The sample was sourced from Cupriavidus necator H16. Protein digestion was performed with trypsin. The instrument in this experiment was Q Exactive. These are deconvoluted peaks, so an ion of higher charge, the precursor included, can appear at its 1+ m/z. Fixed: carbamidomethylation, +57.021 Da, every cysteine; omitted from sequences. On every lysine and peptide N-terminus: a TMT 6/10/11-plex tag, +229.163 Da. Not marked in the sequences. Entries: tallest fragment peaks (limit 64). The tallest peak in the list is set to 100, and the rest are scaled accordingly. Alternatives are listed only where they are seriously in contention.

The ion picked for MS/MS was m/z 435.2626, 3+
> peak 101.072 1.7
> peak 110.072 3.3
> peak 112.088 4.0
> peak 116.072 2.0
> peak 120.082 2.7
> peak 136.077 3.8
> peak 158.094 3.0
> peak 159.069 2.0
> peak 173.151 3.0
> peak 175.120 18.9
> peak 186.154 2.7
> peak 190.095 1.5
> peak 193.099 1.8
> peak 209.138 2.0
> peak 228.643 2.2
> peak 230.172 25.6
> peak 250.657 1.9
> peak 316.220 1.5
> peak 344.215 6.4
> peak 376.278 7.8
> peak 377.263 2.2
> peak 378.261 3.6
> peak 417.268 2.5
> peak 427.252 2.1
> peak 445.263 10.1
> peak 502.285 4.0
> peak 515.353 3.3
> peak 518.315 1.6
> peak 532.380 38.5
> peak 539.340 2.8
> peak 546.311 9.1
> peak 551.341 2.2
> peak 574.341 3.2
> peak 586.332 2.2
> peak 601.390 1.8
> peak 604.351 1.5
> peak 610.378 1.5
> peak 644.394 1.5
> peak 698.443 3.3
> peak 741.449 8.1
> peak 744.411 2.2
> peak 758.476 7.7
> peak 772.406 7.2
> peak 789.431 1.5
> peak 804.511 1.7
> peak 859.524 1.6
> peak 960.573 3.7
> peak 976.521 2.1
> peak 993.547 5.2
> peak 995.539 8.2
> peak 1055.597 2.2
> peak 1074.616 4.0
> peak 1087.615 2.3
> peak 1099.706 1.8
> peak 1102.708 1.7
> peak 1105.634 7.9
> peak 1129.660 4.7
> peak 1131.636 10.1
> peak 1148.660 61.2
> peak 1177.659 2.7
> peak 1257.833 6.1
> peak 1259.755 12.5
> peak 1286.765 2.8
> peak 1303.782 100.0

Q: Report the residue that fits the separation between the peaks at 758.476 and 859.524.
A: They sit 101.048 apart, and that matches threonine (T) (residue mass 101.048).

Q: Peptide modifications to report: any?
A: No modification to report.

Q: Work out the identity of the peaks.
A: 175.120 -> y1, 532.380 -> y2, 758.476 -> y4, 859.524 -> y5, 960.573 -> y6, 344.215 -> b1, 445.263 -> b2, 546.311 -> b3, 772.406 -> b5, 1129.660 -> b6, 158.094 -> y1-NH3, 515.353 -> y2-NH3, 644.394 -> y3-NH3, 741.449 -> y4-NH3, 427.252 -> b2-H2O, 316.220 -> a1, 417.268 -> a2, 518.315 -> a3, 744.411 -> a5, 1303.782 -> prec, 112.088 -> immonium R-NH3, 230.172 -> tag ion

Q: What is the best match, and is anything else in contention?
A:
- NTTPEKR 0.98

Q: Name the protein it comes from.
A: CoA transferase subunit A (H16_A1331, Q0KC00), residues 217 to 223.

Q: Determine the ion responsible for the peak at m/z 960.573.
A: The peak at m/z 960.573 is assigned to y6, which represents the last 6 residues (TTPEKR), charge 1+.